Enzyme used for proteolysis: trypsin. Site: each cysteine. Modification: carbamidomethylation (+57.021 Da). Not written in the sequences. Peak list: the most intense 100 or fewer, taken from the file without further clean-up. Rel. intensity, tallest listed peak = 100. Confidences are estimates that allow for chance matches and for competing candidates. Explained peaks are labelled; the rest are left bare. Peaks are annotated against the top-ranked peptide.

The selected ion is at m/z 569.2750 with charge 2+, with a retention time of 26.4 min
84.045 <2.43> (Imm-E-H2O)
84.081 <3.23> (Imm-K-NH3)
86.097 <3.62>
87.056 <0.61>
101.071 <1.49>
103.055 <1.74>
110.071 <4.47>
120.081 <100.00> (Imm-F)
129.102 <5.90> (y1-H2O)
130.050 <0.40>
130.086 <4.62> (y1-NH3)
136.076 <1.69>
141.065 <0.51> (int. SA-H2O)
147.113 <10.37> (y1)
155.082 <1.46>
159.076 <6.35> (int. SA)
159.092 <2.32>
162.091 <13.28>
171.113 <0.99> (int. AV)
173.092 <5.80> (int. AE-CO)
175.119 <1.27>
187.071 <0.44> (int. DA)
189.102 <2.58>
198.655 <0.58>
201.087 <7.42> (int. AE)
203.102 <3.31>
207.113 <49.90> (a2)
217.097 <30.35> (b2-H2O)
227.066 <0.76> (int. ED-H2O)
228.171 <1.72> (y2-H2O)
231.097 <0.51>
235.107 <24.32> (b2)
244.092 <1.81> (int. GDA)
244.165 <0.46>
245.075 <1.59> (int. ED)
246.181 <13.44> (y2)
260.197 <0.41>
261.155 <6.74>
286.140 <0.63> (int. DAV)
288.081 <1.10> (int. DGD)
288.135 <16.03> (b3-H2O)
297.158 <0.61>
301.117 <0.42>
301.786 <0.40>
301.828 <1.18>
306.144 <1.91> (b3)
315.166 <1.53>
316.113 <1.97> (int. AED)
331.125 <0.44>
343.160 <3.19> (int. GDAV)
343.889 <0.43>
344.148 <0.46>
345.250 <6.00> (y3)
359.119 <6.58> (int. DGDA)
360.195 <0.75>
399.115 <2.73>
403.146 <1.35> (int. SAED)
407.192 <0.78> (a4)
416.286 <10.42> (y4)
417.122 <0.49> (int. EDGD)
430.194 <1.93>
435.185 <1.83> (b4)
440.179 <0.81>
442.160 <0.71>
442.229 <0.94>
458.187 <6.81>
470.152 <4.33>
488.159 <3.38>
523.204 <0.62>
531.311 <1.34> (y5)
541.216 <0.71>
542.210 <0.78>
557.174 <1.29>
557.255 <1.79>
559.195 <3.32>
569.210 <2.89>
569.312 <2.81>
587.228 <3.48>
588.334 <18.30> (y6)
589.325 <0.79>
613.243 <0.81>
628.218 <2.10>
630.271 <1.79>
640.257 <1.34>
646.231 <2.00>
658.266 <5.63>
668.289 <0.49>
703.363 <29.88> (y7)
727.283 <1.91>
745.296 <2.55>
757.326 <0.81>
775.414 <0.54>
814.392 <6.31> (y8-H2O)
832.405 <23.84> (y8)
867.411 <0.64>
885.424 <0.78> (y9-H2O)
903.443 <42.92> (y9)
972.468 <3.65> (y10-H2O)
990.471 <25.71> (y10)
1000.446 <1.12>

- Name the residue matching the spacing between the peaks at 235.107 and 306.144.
  The gap comes to 71.037. The residue that fits is alanine (A), residue mass 71.037.

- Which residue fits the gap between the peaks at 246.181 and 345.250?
  The distance between the peaks is 99.069, which fits the residue mass of valine (V), 99.068.

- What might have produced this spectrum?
  FSAEDGDAVVK
Confidence: 99%

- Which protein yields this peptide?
  Peroxisomal hydratase-dehydrogenase-epimerase (SMACR_09269, A0A8S8ZHD1), residues 368 to 378.

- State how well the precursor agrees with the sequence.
  The calculated m/z is 569.2748, so the error is +0.4 ppm.

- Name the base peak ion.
  Ion Imm-F is the peak at m/z 120.081: the immonium ion of phenylalanine.